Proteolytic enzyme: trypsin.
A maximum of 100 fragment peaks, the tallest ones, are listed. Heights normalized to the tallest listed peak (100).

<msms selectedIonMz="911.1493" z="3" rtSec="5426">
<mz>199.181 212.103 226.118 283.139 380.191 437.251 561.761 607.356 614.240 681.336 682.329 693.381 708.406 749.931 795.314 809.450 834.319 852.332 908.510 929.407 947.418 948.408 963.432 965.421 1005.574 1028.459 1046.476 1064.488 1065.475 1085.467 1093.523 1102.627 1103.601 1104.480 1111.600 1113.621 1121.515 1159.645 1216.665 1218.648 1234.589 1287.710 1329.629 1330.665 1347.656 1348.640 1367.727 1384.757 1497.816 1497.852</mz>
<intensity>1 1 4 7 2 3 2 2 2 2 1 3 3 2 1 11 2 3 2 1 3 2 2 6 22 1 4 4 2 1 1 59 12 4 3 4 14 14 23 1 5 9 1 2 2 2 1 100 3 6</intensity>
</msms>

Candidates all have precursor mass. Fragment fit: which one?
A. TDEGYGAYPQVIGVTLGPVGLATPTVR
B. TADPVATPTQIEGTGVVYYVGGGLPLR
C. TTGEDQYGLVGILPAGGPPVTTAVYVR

TTGEDQYGLVGILPAGGPPVTTAVYVR (C). Counting the matched b and y ions gives 0 for A, 0 for B and 18 for C.

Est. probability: 99%
Peak labels: 212.103 int. GGP; 226.118 int. PAG; 283.139 int. PAGG; 380.191 int. PAGGP; 437.251 y3; 607.356 y5; 614.240 b6-H2O; 708.406 y6; 795.314 b7; 809.450 y7; 834.319 b8-H2O; 852.332 b8; 908.510 y8; 947.418 b9-H2O; 948.408 b9-NH3; 965.421 b9; 1005.574 y9; 1046.476 b10-H2O; 1064.488 b10; 1102.627 y10; 1104.480 b11-NH3; 1121.515 b11; 1159.645 y11; 1216.665 y12; 1234.589 b12; 1287.710 y13; 1330.665 b13-NH3; 1367.727 y14-NH3; 1384.757 y14; 1497.852 y15